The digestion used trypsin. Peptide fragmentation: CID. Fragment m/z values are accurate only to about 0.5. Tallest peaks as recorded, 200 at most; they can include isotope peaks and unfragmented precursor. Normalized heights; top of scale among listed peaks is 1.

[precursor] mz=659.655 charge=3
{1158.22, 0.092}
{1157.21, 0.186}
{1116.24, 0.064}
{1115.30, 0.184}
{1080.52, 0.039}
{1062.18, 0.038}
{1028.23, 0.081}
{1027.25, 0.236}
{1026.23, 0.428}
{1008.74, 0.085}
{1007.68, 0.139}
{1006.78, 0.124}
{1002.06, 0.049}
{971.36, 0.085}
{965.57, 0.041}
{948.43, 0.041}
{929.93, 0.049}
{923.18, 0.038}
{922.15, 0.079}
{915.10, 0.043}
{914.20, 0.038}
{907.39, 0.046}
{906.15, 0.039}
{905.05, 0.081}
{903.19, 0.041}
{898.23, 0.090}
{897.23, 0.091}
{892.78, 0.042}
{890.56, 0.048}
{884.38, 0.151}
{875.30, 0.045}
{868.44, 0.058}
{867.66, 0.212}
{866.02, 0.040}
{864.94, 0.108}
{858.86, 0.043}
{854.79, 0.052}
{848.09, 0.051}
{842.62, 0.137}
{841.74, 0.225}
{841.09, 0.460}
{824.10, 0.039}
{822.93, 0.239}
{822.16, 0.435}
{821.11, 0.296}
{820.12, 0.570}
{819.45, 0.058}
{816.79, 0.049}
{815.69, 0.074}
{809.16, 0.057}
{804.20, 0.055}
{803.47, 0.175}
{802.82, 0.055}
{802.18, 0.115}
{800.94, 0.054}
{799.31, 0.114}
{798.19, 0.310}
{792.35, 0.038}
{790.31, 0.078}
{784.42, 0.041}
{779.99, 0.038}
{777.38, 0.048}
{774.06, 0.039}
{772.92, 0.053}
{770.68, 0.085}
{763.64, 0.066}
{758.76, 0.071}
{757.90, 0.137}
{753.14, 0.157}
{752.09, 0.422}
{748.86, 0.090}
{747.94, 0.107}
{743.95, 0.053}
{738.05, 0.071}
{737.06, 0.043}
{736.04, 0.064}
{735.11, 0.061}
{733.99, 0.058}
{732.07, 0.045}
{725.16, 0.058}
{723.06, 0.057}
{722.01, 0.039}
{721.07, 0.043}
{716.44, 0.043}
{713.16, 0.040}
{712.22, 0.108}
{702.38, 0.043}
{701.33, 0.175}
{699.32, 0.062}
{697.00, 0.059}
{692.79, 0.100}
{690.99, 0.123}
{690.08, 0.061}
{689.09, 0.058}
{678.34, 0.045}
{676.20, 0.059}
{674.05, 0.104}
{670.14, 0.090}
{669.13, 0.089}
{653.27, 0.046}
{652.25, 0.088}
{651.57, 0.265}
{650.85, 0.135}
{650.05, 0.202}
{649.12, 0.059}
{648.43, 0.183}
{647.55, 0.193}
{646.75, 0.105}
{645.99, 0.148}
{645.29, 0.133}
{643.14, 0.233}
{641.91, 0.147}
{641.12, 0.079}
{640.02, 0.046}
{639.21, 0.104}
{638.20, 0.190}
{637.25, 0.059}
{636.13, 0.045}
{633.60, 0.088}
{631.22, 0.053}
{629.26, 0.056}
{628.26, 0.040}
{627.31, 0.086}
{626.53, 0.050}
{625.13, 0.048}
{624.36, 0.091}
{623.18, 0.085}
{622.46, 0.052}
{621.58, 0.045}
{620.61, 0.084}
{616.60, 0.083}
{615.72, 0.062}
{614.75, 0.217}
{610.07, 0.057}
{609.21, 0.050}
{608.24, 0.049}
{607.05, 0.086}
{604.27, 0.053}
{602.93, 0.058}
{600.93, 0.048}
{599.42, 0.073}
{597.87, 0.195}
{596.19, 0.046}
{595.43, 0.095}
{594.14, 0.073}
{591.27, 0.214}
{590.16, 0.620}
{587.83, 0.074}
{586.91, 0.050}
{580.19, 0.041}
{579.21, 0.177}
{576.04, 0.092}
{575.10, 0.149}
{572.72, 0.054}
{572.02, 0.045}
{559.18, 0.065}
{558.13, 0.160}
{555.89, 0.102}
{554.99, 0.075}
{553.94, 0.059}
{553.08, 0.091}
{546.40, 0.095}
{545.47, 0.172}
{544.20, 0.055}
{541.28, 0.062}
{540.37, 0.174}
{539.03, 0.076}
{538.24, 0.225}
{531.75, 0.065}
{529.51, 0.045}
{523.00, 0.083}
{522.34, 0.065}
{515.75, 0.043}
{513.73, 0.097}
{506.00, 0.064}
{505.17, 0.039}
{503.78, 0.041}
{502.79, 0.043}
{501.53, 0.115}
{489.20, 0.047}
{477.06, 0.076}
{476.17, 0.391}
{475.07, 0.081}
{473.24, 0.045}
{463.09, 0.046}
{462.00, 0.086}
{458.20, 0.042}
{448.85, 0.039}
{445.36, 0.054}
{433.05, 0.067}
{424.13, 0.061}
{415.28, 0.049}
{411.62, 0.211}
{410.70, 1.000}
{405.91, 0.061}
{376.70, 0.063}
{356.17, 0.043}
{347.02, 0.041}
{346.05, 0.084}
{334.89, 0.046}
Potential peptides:
#1 LEIELAEVEMPGLMSC[Carbamidomethyl]R (0.65)
#2 LEIELAEVEMPGLM[Oxidation]AC[Carbamidomethyl]R (0.05)
#3 none of these (0.30)
Another sequence also explains some of the peaks.
Identified fragments for the first candidate:
y2: 334.89
y4: 553.08
y6: 723.06
y7: 820.12
y7^2: 410.70
y8^2: 476.17
y10^2: 590.16
y15^2: 867.66
b6: 669.13
b7: 798.19
b8: 897.23
b9: 1026.23
b9^2: 513.73
b10: 1157.21
b10^2: 579.21
b15^2: 822.16
b7 M+1: 799.31
y7 M+1: 821.11
b9 M+1: 1027.25
b10 M+1: 1158.22